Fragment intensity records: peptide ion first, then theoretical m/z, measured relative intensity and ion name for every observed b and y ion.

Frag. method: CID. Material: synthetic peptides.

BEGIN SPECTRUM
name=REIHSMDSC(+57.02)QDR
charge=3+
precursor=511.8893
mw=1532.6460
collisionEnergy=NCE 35
mass/charge Height annotation
175.119 24 y_1
268.651 42 b_4^2
286.151 15 b_2
289.621 9 y_4^2
290.146 6 y_2
312.167 82 b_5^2
377.687 15 b_6^2
399.235 24 b_3
418.204 15 y_3
435.200 100 b_7^2
456.171 6 y_7^2
478.716 15 b_8^2
536.294 58 b_4
568.216 6 y_9^2
578.235 18 y_4
622.761 3 b_10^2
623.326 18 b_5
624.758 12 y_10^2
665.267 64 y_5
680.274 45 b_11^2
689.280 3 y_11^2
754.366 3 b_6
780.294 88 y_6
869.393 3 b_7
911.335 21 y_7
998.367 18 y_8
END SPECTRUM

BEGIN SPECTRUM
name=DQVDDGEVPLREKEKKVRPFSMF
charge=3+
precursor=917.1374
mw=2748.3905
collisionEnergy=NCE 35
mass/charge Height annotation
343.161 4 b_3
458.188 3 b_4
506.276 1 y_8^2
570.323 3 y_9^2
573.215 5 b_5
628.280 5 y_5
630.237 1 b_6
634.845 3 y_10^2
698.892 11 y_11^2
741.365 3 b_13^2
759.279 8 b_7
763.413 2 y_12^2
784.381 7 y_6
805.886 11 b_14^2
841.464 6 y_13^2
858.348 4 b_8
869.934 12 b_15^2
883.449 19 y_7
898.006 4 y_14^2
933.981 5 b_16^2
946.532 63 y_15^2
983.516 4 b_17^2
996.067 35 y_16^2
1011.544 15 y_8
1060.588 7 y_17^2
1061.566 15 b_18^2
1089.099 100 y_18^2
1139.639 13 y_9
1146.612 48 y_19^2
1183.627 2 b_20^2
1204.126 61 y_20^2
1224.585 2 b_11
1227.143 1 b_21^2
1268.682 5 y_10
1292.663 4 b_22^2
1353.628 4 b_12
1481.723 2 b_13
1610.766 1 b_14
END SPECTRUM

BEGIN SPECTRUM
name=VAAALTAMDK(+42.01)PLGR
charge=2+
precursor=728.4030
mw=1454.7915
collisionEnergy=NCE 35
mass/charge Height annotation
232.140 6 y_2
242.150 2 b_3
313.187 4 b_4
345.224 3 y_3
426.271 11 b_5
429.729 1 y_7^2
442.277 100 y_4
465.247 1 y_8^2
527.319 9 b_6
572.313 2 y_10^2
598.356 23 b_7
607.832 5 y_11^2
612.383 47 y_5
612.836 8 b_12^2
641.347 2 b_13^2
643.350 7 y_12^2
678.869 2 y_13^2
844.423 19 b_9
858.450 43 y_7
929.487 34 y_8
1014.529 76 b_10
1030.535 40 y_9
1111.582 4 b_11
1143.619 11 y_10
1214.656 2 y_11
1224.666 16 b_12
1281.687 4 b_13
1285.693 2 y_12
END SPECTRUM

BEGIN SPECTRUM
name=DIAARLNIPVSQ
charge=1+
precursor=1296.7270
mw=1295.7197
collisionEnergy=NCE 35
mass/charge Height annotation
430.230 2 y_4
527.294 3 b_5
640.378 1 b_6
657.357 2 y_6
754.421 7 b_7
867.505 6 b_8
926.542 2 y_8
997.579 3 y_9
1063.626 4 b_10
1068.616 4 y_10
1150.658 14 b_11
1181.700 100 y_11
END SPECTRUM

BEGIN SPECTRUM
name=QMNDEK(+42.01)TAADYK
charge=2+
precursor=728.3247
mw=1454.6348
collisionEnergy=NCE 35
mass/charge Height annotation
260.106 10 b_2
310.176 74 y_2
374.149 4 b_3
425.203 59 y_3
445.190 1 b_7^2
484.240 4 y_8^2
489.176 4 b_4
496.240 59 y_4
541.754 5 y_9^2
567.277 66 y_5
573.740 2 b_10^2
598.775 18 y_10^2
618.219 11 b_5
655.272 2 b_11^2
664.295 9 y_11^2
668.325 100 y_6
788.324 7 b_6
838.430 64 y_7
889.372 4 b_7
960.409 6 b_8
967.473 28 y_8
1031.446 9 b_9
1082.500 15 y_9
1146.473 25 b_10
1196.543 35 y_10
1309.536 4 b_11
1327.583 1 y_11
END SPECTRUM